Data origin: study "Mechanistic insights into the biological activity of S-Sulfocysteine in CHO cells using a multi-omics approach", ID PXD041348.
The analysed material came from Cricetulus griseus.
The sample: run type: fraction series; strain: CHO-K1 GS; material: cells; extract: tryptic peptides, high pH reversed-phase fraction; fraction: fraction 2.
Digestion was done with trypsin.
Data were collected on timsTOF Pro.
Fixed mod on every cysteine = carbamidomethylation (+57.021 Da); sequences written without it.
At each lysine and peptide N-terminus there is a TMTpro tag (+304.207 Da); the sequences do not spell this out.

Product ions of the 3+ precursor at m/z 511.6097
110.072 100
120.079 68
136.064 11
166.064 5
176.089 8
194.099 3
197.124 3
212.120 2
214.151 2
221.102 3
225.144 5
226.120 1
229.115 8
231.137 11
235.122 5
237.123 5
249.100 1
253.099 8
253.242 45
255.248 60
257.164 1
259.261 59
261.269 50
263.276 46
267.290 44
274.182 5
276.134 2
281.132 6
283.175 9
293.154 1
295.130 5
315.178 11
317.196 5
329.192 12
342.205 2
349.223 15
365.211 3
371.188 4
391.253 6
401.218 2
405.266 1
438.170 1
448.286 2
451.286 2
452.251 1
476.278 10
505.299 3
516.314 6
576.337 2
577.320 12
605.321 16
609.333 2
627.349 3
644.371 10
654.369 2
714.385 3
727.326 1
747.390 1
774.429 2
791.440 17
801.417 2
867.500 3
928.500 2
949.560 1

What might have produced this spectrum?
GNEHFQLEVR
Est. probability: 0.99

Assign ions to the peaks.
H immonium 110.072 | F immonium 120.079 | y2-NH3 257.164 | a2 448.286 | b2 476.278 | y4 516.314 | a3 577.320 | b3 605.321 | y5-NH3 627.349 | y5 644.371 | y6 791.440 | y7 928.500

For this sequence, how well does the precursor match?
The error is +0.3 ppm, given a calculated m/z of 511.6095.

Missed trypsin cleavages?
Zero missed sites.